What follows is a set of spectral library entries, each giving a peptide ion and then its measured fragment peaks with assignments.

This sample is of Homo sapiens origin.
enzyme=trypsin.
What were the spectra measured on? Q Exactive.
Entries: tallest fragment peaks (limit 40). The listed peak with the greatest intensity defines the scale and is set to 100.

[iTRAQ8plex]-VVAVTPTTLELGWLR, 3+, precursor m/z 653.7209
404.278  100.0% b1
451.315  71.4%
201.183  56.1%
574.384  55.4% b3
175.119  47.7% y1
503.347  42.4% b2
219.194  41.6%
305.210  38.3% whole tag
147.109  32.9%
136.076  31.9%
110.072  30.8%
687.472  29.9%
255.086  29.6%
203.184  27.1%
159.092  25.9% W immonium
418.294  25.8%
141.093  25.6%
517.363  24.3%
566.341  22.7%
644.385  22.4% y5
673.457  22.0% b4
143.100  22.0%
773.431  21.7% y6
531.304  19.8% y4
876.511  19.7%
221.195  19.0%
201.123  18.7%
145.100  17.3%
1185.667  17.2% y10
972.549  17.0%
171.113  16.9%
139.087  16.7%
548.369  16.5%
436.251  15.4%
145.110  15.4%
533.319  13.9%
987.557  13.5% y8
101.071  13.5%
535.320  13.5%
774.514  13.3% b5
How sure: 0.99

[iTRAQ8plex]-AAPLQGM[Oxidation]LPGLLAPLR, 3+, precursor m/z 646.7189
110.072  100.0%
836.534  46.9% y8
201.183  45.2%
447.283  43.5% b2
219.193  30.8%
451.315  27.3%
404.279  25.2%
255.086  20.4%
175.119  19.4% y1
323.220  17.6%
376.244  17.0% b1
305.210  16.8% whole tag
203.183  15.7%
421.753  15.6%
162.094  15.3%
136.076  14.4%
143.100  13.8%
739.484  13.4% y7
147.108  13.3%
145.100  12.6%
153.108  12.2%
268.165  11.7% LPG internal
842.507  11.5% b6
141.093  11.4%
155.081  11.4%
160.088  10.5%
569.375  10.3% y5
205.190  10.0%
456.291  10.0% y4
649.875  9.7%
385.254  9.4% y3
734.926  8.9%
272.672  8.7%
141.102  8.5%
161.110  8.4%
678.393  8.4%
221.193  8.1%
339.201  8.1% PLQ internal
145.109  8.0%
418.293  7.8%
How sure: 0.98

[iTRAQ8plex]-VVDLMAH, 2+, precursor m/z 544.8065
156.077  100.0% y1
110.072  73.4% H immonium
618.373  63.0% b3
404.278  41.6% b1
731.458  24.8% b4
227.114  22.6% y2
201.183  18.6%
451.315  14.9%
305.209  11.4% whole tag
209.104  11.3% y2-H2O
503.347  10.1% b2
147.109  9.9%
219.193  9.6%
143.100  8.7%
376.284  8.0% a1
145.100  7.8%
104.053  7.8% M immonium
203.184  7.6%
862.496  7.3% b5
141.093  7.0%
136.076  6.8%
145.110  5.8%
175.119  5.1%
139.087  5.0%
141.102  4.8%
205.190  4.8%
491.312  4.5%
703.463  4.3% a4
221.194  4.1%
418.293  4.0%
160.087  3.8%
392.243  3.8%
163.098  3.7%
159.104  3.7%
163.111  3.6%
162.095  3.5%
171.092  3.5%
149.116  3.4%
358.154  3.4% y3
617.373  3.4%
How sure: 0.98